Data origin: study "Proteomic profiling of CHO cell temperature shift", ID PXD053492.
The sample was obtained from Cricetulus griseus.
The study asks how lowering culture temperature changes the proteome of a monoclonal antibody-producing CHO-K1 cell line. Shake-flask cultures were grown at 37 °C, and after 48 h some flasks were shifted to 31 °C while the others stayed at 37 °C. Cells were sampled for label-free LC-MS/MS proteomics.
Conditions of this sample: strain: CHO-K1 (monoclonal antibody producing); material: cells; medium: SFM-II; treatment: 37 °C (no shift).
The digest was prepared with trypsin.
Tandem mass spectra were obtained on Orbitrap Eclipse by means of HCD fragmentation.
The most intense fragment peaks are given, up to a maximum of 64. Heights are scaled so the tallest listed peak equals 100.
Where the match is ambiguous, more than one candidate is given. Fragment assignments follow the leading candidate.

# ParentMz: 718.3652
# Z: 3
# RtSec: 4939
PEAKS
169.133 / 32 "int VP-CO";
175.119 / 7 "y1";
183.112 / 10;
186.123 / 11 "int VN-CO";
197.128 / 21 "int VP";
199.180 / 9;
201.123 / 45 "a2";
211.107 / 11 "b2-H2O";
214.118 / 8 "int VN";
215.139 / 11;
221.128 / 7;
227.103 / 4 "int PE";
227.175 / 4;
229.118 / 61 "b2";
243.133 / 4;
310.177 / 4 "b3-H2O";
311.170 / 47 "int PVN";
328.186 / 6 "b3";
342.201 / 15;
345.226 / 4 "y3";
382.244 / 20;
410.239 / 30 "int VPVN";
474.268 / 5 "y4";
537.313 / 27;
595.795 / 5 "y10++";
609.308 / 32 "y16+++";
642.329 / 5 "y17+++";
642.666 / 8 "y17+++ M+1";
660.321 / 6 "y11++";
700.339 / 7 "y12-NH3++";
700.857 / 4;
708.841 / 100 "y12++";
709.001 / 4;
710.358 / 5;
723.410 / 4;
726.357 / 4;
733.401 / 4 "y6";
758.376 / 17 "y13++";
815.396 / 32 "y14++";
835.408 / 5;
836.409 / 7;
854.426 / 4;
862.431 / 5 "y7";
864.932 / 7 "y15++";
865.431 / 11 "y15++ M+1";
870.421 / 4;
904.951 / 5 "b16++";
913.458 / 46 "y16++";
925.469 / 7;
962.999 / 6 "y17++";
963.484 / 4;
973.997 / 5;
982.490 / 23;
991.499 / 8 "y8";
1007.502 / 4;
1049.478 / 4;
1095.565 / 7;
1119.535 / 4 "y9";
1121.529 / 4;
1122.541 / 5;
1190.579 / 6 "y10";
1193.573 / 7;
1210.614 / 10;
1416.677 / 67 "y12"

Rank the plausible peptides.
EVVPVNVPEAQEEMKEVAR (firm, 99%)